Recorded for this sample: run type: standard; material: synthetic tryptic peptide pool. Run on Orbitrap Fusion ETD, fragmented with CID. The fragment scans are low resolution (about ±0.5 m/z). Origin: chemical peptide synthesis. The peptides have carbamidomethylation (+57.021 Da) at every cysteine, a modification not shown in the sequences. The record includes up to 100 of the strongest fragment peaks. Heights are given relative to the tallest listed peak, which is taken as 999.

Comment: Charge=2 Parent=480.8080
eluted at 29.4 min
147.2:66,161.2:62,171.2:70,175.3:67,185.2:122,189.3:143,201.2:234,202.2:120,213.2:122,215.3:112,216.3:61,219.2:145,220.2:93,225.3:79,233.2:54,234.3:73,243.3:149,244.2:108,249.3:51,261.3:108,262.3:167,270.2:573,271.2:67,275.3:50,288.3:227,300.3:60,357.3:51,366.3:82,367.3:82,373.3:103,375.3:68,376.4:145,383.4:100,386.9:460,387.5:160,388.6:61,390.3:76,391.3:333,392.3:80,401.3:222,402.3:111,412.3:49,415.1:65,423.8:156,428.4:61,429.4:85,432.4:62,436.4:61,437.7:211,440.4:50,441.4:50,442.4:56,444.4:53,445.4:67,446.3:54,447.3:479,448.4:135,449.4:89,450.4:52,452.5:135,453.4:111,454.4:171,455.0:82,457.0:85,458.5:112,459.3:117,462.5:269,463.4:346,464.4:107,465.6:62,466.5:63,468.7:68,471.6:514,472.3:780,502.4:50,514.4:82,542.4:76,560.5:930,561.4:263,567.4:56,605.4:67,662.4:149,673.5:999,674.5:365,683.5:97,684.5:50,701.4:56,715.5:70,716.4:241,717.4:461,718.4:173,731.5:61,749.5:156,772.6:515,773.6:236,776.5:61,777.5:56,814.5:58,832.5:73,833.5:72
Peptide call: STVIIATKK (confidence 0.99)
PTMs: none; Formula: C43H81N11O13; Monoisotopic mass: 959.6015 Da; Precursor mass error: -0.1 ppm; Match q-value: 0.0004; Observed mass: 959.601 Da
Peak labels: 673.5 is y(6)+; 560.5 is y(5)+; 270.2 is b(3)-H2O+; 772.6 is y(7)+; 471.6 is parent-H2O++; 447.3 is y(4)+; 386.9 is y(7)++; 674.5 is y(6)+ iso1; 561.4 is y(5)+ iso1; 773.6 is y(7)+ iso1; 288.3 is b(3)+; 401.3 is b(4)+; 376.4 is y(3)+; 189.3 is b(2)+; 448.4 is y(4)+ iso1; 373.3 is a(4)+; 383.4 is b(4)-H2O+; 514.4 is b(5)+; 542.4 is y(5)-H2O+; 171.2 is b(2)-H2O+; 147.2 is y(1)+; 161.2 is a(2)+; 814.5 is b(8)+; 567.4 is b(6)-H2O+; 275.3 is y(2)+